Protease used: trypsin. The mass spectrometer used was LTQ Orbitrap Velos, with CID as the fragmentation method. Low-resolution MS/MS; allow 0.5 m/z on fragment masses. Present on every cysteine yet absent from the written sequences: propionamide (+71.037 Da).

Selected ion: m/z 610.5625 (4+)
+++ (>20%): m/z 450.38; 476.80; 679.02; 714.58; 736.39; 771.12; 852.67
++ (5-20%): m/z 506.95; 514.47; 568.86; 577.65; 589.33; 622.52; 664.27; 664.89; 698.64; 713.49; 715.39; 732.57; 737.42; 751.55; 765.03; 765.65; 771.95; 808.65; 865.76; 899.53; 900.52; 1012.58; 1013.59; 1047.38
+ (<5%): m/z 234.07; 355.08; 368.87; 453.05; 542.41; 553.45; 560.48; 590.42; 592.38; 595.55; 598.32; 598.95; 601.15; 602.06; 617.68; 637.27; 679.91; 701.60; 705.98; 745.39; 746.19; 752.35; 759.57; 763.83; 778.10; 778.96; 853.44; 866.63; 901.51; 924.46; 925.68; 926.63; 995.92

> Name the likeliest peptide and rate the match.
SSHPVESNKYNIAIYFNQISK (prob. 0.99)

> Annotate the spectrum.
y2 234.07, y5 589.33, y6 736.39, y7 899.53, y7²⁺ 450.38, y8 1012.58, y8²⁺ 506.95, y10²⁺ 598.95, b6 637.27, b11²⁺ 622.52, b12²⁺ 679.02, b13²⁺ 714.58, b13³⁺ 476.80, b14²⁺ 771.12, b14³⁺ 514.47, b15²⁺ 852.67, b15³⁺ 568.86, b18³⁺ 698.64, y5 isotope 590.42, y7 isotope 900.52, y8 isotope 1013.59

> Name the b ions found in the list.
b6, b11, b12, b13, b14, b15 and b18.

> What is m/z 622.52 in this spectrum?
mz=622.52; ion=b11²⁺; description=the first 11 residues (SSHPVESNKYN), charge 2+

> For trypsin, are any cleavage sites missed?
Yes; the enzyme missed 1, after K9.

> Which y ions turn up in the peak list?
y2, y5, y6, y7, y8 and y10.